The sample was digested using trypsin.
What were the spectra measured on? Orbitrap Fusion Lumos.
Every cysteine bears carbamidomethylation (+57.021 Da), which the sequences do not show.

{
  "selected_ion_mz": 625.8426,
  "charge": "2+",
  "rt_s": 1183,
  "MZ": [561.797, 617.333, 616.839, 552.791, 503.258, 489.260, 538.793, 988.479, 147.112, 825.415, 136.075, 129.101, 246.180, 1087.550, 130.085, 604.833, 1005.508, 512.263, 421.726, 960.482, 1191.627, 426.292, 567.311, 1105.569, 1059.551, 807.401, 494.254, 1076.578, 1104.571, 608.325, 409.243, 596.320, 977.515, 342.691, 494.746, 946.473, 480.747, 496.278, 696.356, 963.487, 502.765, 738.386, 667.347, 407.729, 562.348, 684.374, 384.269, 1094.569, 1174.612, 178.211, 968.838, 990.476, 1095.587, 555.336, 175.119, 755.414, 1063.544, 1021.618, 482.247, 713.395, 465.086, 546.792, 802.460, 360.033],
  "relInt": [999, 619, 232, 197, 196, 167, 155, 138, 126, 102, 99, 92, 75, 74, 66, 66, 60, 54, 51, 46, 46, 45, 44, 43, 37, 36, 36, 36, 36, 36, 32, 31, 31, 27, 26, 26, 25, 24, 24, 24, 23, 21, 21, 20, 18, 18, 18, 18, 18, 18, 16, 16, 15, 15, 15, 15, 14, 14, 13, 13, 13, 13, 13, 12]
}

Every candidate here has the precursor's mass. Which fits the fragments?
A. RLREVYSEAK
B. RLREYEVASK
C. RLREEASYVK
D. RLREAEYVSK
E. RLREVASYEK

C fits best. Counting the matched b and y ions gives 9 for A, 8 for B, 16 for C, 10 for D and 8 for E.

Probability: 99%
Interpreted peaks: p-NH3 2+ 617.333 | p-H2O 2+ 616.839 | b(9) 2+ 552.791 | b(8) 2+ 503.258 | y(9)-H2O 2+ 538.793 | b(8)-NH3 988.479 | y(1) 147.112 | imm Y 136.075 | y(1)-H2O 129.101 | y(2) 246.180 | b(9)-NH3 1087.550 | y(1)-NH3 130.085 | b(8) 1005.508 | b(7) 2+ 421.726 | b(3) 426.292 | y(5) 567.311 | b(9) 13C 1105.569 | b(8)-H2O 2+ 494.254 | y(9)-H2O 1076.578 | b(9) 1104.571 | y(3) 409.243 | a(8) 977.515 | b(5) 2+ 342.691 | b(8)-NH3 2+ 494.746 | y(4) 496.278 | y(6) 696.356 | y(8)-H2O 963.487 | b(6)-NH3 738.386 | b(5)-NH3 667.347 | b(5) 684.374 | b(4) 555.336 | b(6) 755.414 | y(8)-H2O 2+ 482.247